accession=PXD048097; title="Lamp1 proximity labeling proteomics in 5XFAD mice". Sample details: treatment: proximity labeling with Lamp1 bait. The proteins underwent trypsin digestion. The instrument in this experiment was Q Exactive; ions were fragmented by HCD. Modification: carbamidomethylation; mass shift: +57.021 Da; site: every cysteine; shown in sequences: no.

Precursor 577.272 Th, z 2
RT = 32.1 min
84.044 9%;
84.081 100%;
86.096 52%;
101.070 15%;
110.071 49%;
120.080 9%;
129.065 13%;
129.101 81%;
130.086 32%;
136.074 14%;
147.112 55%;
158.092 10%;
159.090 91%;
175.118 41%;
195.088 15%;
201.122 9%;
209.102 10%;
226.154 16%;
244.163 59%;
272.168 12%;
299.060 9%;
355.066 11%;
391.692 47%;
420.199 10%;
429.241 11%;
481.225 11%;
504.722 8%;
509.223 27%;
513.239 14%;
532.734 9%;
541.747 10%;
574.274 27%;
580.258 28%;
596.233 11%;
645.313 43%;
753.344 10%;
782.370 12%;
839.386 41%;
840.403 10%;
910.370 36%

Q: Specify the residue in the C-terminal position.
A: It is lysine (K).

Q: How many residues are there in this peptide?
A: 11 residues long.

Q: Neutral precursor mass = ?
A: 1152.529 Da, obtained as 2 × (m/z − 1.00728).

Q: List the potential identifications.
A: AGWGHASENPK - very strong

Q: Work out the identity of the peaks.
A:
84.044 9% [imm. E-H2O];
84.081 100% [imm. K-NH3];
86.096 52% [n/a];
101.070 15% [a2+];
110.071 49% [imm. H];
120.080 9% [n/a];
129.065 13% [b2+];
129.101 81% [y1-H2O+];
130.086 32% [y1-NH3+];
136.074 14% [n/a];
147.112 55% [y1+];
158.092 10% [n/a];
159.090 91% [imm. W];
175.118 41% [n/a];
195.088 15% [internal-GH];
201.122 9% [n/a];
209.102 10% [internal-HA];
226.154 16% [y2-H2O+];
244.163 59% [y2+];
272.168 12% [n/a];
299.060 9% [n/a];
355.066 11% [n/a];
391.692 47% [y7++];
420.199 10% [y8++];
429.241 11% [n/a];
481.225 11% [a5+];
504.722 8% [y9-NH3++];
509.223 27% [b5+];
513.239 14% [y9++];
532.734 9% [y10-H2O++];
541.747 10% [y10++];
574.274 27% [y5+];
580.258 28% [b6+];
596.233 11% [n/a];
645.313 43% [y6+];
753.344 10% [n/a];
782.370 12% [y7+];
839.386 41% [y8+];
840.403 10% [n/a];
910.370 36% [b9+]

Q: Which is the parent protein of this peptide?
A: Acetyl-CoA carboxylase 1 (Acaca, Q5SWU9), residues 206 to 216; number of other genes with the same peptide: 1.

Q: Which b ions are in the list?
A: b2, b5, b6 and b9.